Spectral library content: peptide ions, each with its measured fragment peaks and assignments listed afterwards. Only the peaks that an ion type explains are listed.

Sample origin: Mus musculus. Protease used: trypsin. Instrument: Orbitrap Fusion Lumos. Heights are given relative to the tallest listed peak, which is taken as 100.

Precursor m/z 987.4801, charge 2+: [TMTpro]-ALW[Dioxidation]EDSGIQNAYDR
136.075	6	imm. Y
158.092	9	y1-NH3+
175.119	99	y1+
243.108	9	int(QN)
273.119	13	y2-NH3+
290.146	7	y2+
305.214	25	cleaved tag
348.256	24	a1+
376.251	56	b1+
436.182	8	y3-NH3+
453.209	6	y3+
489.335	18	b2+
524.246	16	y4+
621.262	11	y5-NH3+
638.288	13	y5+
707.404	12	b3+
749.326	6	y6-NH3+
766.347	9	y6+
836.446	8	b4+
936.451	10	y8+
951.472	21	b5+
1005.468	6	y9-H2O+
1023.483	100	y9+
1095.525	19	b7+
1138.510	15	y10+
1208.607	9	b8+
1267.553	6	y11+
1468.595	27	y12-NH3+
1598.705	6	y13+
Confidence: 90%

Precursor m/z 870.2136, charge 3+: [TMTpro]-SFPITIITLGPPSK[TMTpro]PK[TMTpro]
120.081	7	imm. F
215.139	11	int(IT)
294.181	12	int(PIT-H2O)
305.214	29	cleaved tag
310.211	8	int(ITI-H2O)
312.192	10	int(PIT)
328.222	6	int(ITI)
392.246	27	b1+
425.277	7	int(PITI)
451.320	19	y1+
511.321	8	a2+
521.305	6	b2-H2O+
539.314	58	b2+
548.373	85	y2+
582.884	10	y5++
636.368	16	b3+
714.446	16	int(PPSK[TMTpro])
716.466	7	y8++
721.457	7	a4+
749.451	41	b4+
832.489	69	b5-H2O+
850.500	74	b5+
935.583	6	a6+
945.572	36	b6-H2O+
963.581	42	b6+
980.679	8	y3+
1076.664	28	b7+
1159.705	22	b8-H2O+
1164.753	24	y5+
1177.716	13	b8+
1261.812	100	y6+
1272.782	6	b9-H2O+
1318.834	62	y7+
1347.813	12	b10+
1431.929	6	y8+
1532.963	11	y9+
Confidence: 99%

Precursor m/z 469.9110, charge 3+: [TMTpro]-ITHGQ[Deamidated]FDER
110.071	94	imm. H
111.073	4	imm. H isotope
112.087	3	imm. R-NH3
120.081	5	imm. F
158.092	5	y1-NH3+
167.093	3	int(HG-CO)
175.119	30	y1+
187.071	4	int(GQ[Deamidated])
195.087	7	int(HG)
211.119	3	int(TH-CO)
239.114	6	int(TH)
245.076	2	int(DE)
263.102	4	int(FD)
286.151	4	y2-H2O+
304.161	100	y2+
324.130	2	int(HGQ[Deamidated])
390.303	14	a1+
402.162	4	y3-NH3+
418.298	47	b1+
419.187	4	y3+
491.351	4	a2+
495.718	2	y8++
501.335	19	b2-H2O+
519.346	54	b2+
566.256	14	y4+
628.410	9	a3+
638.394	3	b3-H2O+
656.404	16	b3+
677.289	2	y5-H2O+
695.299	9	y5+
713.426	10	b4+
752.319	65	y6+
842.468	12	b5+
889.378	18	y7+
990.424	14	y8+
1104.563	5	b7+
Confidence: 99%

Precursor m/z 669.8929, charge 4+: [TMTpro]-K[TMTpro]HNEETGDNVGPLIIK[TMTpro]
110.071	5	imm. H
155.081	9	int(GP)
183.148	12	int(PL-CO)
211.143	14	int(PL)
268.165	8	int(GPL)
305.213	7	cleaved tag
324.227	4	int(PLI)
381.248	3	int(GPLI)
416.236	3	b5+++
437.789	3	b2++
451.318	67	y1+
522.357	3	y7++
559.331	6	b4++
564.401	78	y2+
677.484	27	y3+
790.565	6	y4+
887.622	4	y5+
944.639	6	y6+
1246.697	9	b5+
1347.745	4	b6+
1519.791	35	b8+
1605.839	6	a9+
1615.828	5	b9-H2O+
1616.822	8	b9-H2O+ isotope
1633.833	100	b9+
1704.906	15	a10+
1714.884	4	b10-H2O+
1732.900	30	b10+
1771.907	4	b11-H2O+
1772.899	8	b11-NH3+
1789.922	80	b11+
1886.973	5	b12+
2000.058	6	b13+
Confidence: 99%